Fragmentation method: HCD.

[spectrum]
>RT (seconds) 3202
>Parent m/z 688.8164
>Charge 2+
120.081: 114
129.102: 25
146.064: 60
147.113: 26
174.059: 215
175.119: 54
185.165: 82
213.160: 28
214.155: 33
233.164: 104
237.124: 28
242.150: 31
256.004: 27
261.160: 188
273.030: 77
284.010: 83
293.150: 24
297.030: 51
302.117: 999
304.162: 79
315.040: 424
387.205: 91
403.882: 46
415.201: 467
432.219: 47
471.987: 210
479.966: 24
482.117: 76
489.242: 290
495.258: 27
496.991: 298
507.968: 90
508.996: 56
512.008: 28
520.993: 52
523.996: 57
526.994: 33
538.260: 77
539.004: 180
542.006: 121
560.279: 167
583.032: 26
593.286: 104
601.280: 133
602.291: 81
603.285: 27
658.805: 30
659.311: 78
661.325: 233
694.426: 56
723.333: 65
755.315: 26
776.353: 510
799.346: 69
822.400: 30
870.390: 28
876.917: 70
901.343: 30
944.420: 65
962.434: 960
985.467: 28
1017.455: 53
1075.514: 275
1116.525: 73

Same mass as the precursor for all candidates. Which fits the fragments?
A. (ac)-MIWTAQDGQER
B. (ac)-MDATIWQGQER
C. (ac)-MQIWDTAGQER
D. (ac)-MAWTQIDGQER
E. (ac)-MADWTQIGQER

(ac)-MQIWDTAGQER, candidate C. Counting the matched b and y ions gives 6 for A, 6 for B, 15 for C, 6 for D and 6 for E.

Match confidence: 99%
Annotated peaks:
- 302.117: b2
- 962.434: y8
- 776.353: y7
- 415.201: b3
- 489.242: y4
- 1075.514: y9
- 661.325: y6
- 174.059: b1
- 560.279: y5
- 601.280: b4
- 593.286: y10-H2O++
- 387.205: a3
- 602.291: y10++
- 304.162: y2
- 538.260: y9++
- 799.346: b6-H2O
- 944.420: y8-H2O
- 146.064: a1
- 175.119: y1
- 432.219: y3
- 214.155: int(QI-CO)
- 242.150: int(QI)